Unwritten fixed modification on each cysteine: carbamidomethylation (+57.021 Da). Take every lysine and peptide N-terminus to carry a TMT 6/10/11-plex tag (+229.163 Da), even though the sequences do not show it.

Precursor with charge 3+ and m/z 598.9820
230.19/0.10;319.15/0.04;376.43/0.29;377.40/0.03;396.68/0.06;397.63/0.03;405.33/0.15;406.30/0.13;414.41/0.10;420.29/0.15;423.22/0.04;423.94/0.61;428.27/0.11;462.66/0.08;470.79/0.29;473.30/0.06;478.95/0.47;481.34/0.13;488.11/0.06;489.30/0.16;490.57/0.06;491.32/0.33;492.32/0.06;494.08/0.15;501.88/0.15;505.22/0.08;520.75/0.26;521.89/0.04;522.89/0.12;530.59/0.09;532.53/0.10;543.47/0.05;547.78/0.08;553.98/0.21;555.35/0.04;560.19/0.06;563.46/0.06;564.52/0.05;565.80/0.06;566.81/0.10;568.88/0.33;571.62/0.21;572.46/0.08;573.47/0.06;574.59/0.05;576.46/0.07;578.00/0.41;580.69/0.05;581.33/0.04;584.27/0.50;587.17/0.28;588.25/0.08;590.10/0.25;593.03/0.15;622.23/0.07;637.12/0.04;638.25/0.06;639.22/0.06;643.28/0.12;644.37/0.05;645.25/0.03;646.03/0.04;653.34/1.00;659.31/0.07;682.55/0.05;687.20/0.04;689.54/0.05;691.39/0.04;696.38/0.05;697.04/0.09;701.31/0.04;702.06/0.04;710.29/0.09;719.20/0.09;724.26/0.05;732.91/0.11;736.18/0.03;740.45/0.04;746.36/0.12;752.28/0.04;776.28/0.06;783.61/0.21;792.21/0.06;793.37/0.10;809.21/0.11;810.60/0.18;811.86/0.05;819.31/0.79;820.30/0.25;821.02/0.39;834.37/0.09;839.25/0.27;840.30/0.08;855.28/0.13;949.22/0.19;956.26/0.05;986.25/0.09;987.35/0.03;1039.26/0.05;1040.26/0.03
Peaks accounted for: {"376.43": "y1 +K", "491.32": "y2 +D", "622.23": "y3 +M", "793.37": "y5 +GN", "470.79": "y6++ +F", "520.75": "y7++ +V", "568.88": "y8++ +P", "646.03": "y10++ +PG", "505.22": "b2 +M(ox)Q", "659.31": "b4 +PG", "855.28": "b6 +PV", "428.27": "b6++", "501.88": "b7++ +F", "530.59": "b8++ +G", "587.17": "b9++ +N", "473.30": "y2-H2O", "584.27": "b3-H2O", "710.29": "b11++ or y11++", "593.03": "precursor-H2O+++", "492.32": "y2 iso1"}
Top hit: M(ox)QPGPVFGNMDK
Confidence in the match: possible
Close rivals: MQPGPVFGNM(ox)DK (possible)
Positional isomers that this scan does not fully resolve.
Protein: VIP36-like protein (LMAN2L, Q9H0V9)
Measured neutral mass: 1793.924 Da

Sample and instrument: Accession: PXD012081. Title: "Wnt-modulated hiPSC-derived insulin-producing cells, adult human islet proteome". Sample: Homo sapiens. Conditions of this sample: run type: fraction series; material: hiPSC-derived pancreatic endocrine cells and adult pancreatic islets (mixed in TMT pool); extract: basic pH reversed-phase peptide fraction. The protease here was trypsin. MS/MS on Orbitrap Fusion, fragmentation by CID. Low-resolution MS/MS; allow 0.5 m/z on fragment masses.